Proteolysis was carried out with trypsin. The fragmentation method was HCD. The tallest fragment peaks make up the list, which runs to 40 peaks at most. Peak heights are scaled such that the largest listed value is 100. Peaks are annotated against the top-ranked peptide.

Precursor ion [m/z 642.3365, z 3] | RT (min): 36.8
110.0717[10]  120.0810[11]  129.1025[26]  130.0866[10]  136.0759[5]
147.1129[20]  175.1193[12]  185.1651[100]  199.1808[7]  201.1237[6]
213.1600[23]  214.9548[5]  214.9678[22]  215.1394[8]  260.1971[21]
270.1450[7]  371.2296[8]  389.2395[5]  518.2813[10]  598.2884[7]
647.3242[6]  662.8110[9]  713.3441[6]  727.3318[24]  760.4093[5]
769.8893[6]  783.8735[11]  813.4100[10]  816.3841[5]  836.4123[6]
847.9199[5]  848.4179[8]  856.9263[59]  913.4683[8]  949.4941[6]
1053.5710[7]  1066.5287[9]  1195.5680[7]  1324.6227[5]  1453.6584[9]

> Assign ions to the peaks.
110.07 [imm. H], 129.10 [y1-H2O], 130.09 [y1-NH3], 147.11 [y1], 185.17 [a2], 201.12 [internal IS], 213.16 [b2], 260.20 [y2], 371.23 [y3-H2O], 389.24 [y3], 518.28 [y4], 647.32 [y5], 760.41 [y6], 769.89 [y12++], 813.41 [y13++], 847.92 [y14-H2O++], 848.42 [y14-NH3++], 856.93 [y14++], 913.47 [y15++], 1053.57 [y8]

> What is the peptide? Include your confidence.
VISSLQEDRHLEEELK
How sure: firm
Next best: none found

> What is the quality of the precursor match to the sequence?
The calculated m/z is 642.3373, so the error is -1.3 ppm.